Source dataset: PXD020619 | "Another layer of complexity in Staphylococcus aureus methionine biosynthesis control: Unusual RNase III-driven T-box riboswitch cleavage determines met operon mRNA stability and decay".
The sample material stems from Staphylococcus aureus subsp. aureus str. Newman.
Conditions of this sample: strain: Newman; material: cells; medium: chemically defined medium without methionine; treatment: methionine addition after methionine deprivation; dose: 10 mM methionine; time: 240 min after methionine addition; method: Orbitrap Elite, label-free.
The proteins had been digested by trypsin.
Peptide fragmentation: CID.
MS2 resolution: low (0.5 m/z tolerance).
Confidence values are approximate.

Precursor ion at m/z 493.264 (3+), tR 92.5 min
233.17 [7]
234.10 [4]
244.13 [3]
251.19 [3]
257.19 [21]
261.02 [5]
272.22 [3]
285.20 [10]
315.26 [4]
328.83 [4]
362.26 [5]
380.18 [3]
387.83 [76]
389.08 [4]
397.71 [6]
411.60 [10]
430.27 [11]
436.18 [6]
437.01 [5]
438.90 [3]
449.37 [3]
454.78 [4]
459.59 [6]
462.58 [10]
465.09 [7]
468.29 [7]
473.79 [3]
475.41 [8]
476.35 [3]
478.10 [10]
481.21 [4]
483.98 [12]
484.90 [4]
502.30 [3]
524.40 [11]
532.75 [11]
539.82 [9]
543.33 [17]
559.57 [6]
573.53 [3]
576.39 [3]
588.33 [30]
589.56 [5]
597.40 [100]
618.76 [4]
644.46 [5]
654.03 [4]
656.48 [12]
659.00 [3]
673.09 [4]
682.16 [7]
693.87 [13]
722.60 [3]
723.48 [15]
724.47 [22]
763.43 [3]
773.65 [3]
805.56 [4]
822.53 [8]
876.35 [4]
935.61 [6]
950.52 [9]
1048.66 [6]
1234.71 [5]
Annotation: 244.13 is y2; 430.27 is y3; 543.33 is y4; 272.22 is y4 2+; 656.48 is y5; 328.83 is y5 2+; 532.75 is y9 2+; 597.40 is y10 2+; 654.03 is y11 2+; 285.20 is b2; 723.48 is b6; 362.26 is b6 2+; 822.53 is b7; 411.60 is b7 2+; 935.61 is b8; 468.29 is b8 2+; 1048.66 is b9; 1234.71 is b10; 682.16 is b11 2+; 588.33 is y10-H2O 2+; 257.19 is a2
Likeliest peptide: [+57.0215]-NIEGHDVLLWKP (fairly high, 85%)
Modifications: carbamidomethylation on the N-terminus | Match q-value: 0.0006 | Protein match: Uncharacterized N-acetyltransferase SAV1176 (SAV1176, Q931T2) | Protein positions: 135-146 | Taxon: Staphylococcus aureus | Observed mass: 1476.770 Da | Order not fixed by the main ion series: G4-D6